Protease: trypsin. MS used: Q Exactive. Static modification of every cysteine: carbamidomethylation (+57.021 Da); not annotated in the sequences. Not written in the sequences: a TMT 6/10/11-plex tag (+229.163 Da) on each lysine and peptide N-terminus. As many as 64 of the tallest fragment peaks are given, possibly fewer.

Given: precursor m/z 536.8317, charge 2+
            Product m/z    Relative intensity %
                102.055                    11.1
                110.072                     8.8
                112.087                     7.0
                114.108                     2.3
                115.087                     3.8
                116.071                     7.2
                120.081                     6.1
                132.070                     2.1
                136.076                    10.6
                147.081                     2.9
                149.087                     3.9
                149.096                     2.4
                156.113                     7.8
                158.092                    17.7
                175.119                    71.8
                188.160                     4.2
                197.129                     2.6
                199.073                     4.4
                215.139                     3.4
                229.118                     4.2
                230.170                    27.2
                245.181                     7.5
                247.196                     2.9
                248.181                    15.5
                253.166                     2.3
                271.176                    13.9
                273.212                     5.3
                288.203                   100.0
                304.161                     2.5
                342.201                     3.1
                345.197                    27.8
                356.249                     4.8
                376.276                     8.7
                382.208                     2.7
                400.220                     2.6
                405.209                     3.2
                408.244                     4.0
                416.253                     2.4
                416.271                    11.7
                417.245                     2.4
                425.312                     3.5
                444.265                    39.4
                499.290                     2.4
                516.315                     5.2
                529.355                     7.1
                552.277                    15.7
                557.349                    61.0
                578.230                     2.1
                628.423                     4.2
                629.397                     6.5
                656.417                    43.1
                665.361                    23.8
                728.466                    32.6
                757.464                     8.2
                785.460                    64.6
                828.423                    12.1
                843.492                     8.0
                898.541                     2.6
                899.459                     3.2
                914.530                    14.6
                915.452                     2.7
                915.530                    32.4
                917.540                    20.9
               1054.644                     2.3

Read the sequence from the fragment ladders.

The precursor appears at m/z 536.8317 with charge 2+; its neutral mass is 1071.649 Da.

y ions in order from the C-terminus, measured from water plus a proton (19.018):
y1 175.119: +156.101 = R
y2 288.203: +113.084 = L/I
y3 417.245: +129.042 = E
y4 516.315: +99.070 = V
y5 629.397: +113.082 = L/I
y6 728.466: +99.069 = V
Gap between the last y ion and the whole peptide (MH+): 344.19 = D with the terminal +229.16

Reading from the N-terminal end, the b series starts at a proton (1.007):
b1 345.197: +344.190 = D with the terminal +229.16
b2 444.265: +99.068 = V
b3 557.349: +113.084 = L/I
b4 656.417: +99.068 = V
b5 785.460: +129.043 = E
b6 898.541: +113.081 = L/I
End of the b ladder to MH+ - H2O: 156.10 = R

It matches DVIVEIR, which is 1071.649 Da by calculation. The mass differences alone cannot distinguish L from I.

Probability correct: 0.95
Interpreted peaks: 288.20 = y2+, 175.12 = y1+, 785.46 = b5+, 557.35 = b3+, 656.42 = b4+, 444.27 = b2+, 728.47 = y6+, 345.20 = b1+, 230.17 = intact tag, 158.09 = y1-NH3+, 271.18 = y2-NH3+, 416.27 = a2+, 102.06 = Imm-E, 757.46 = a5+, 529.36 = a3+, 112.09 = Imm-R-NH3, 629.40 = y5+, 516.32 = y4+, 229.12 = internal VE, 628.42 = a4+, 342.20 = internal IVE, 898.54 = b6+, 400.22 = y3-NH3+, 499.29 = y4-NH3+, 417.25 = y3+